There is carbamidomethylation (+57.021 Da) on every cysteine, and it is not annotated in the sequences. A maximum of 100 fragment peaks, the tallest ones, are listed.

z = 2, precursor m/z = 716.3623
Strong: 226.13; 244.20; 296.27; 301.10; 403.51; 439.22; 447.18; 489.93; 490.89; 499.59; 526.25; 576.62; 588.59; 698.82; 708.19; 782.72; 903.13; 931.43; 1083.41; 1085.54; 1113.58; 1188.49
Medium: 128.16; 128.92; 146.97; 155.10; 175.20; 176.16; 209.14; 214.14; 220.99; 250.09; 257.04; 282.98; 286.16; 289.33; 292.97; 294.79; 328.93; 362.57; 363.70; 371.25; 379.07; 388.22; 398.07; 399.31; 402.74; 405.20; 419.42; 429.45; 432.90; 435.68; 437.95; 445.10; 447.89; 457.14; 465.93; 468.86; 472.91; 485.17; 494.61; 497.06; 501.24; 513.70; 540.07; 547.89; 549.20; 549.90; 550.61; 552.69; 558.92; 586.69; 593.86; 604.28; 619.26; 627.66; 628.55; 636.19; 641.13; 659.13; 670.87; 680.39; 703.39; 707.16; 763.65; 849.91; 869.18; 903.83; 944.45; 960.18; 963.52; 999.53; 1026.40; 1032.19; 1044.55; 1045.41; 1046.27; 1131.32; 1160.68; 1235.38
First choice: RGAPSSSGGSSISGPK
Posterior probability: 99%
Mods: none
Calculated mass: 1430.7114 Da
Explained intensity: 19%
Bonds covered: 7 of 15
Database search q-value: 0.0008
Protein match: Serine/threonine-protein kinase DCLK2 (Dclk2, Q5MPA9)
Protein positions: 25-40
Observed mass: 1430.710 Da
Residues whose order the peaks leave open: R1-G2, A3-S5, S6-S11
Fragment annotation: 146.97 [y1], 214.14 [b2], 226.13 [y2-18], 244.20 [y2], 257.04 [a3], 301.10 [y3], 371.25 [y4-17], 388.22 [y4], 501.24 [y5], 707.16 [precursor-18^2+], 931.43 [b11], 963.52 [y11], 1026.40 [b12-18], 1044.55 [b12], 1045.41 [b12 13C], 1188.49 [b14]

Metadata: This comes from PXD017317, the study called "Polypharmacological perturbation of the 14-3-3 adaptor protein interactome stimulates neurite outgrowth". Material from Rattus norvegicus was analysed. The sample: material: cortical neuron lysate; time: 7 days in vitro; extract: GST-14-3-3 epsilon pull-down. For digestion, trypsin was used. Mass spectrometer: Orbitrap Fusion. Low-resolution MS/MS; allow 0.5 m/z on fragment masses.